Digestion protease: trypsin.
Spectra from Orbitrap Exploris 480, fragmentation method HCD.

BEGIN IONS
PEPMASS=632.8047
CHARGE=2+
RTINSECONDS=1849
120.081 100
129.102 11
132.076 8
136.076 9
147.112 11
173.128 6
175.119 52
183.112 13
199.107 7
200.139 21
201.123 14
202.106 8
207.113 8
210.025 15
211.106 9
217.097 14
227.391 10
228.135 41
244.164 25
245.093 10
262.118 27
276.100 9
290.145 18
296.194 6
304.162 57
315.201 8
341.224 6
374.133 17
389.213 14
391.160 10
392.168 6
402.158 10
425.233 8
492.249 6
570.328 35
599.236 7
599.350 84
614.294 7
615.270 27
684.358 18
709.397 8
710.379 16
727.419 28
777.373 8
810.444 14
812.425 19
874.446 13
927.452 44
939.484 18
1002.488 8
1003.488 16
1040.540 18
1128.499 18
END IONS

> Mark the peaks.
y1 +R = 175.12, y2 +D = 290.15, y3 +V = 389.21, y5 +PI = 599.35, y7 +M(+15.99)Q = 874.45, y8 +E = 1003.49, b2 +FN = 262.12, b3 +E = 391.16, y6-H2O = 709.40, y6-NH3 = 710.38, y7-CH4SO = 810.44, y8-CH4SO = 939.48, b2-NH3 = 245.09, b3-NH3 = 374.13, int(M(+15.99)Q) = 276.10, imm F = 120.08

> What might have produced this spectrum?
  FNEM(+15.99)QPIVDR (0.99)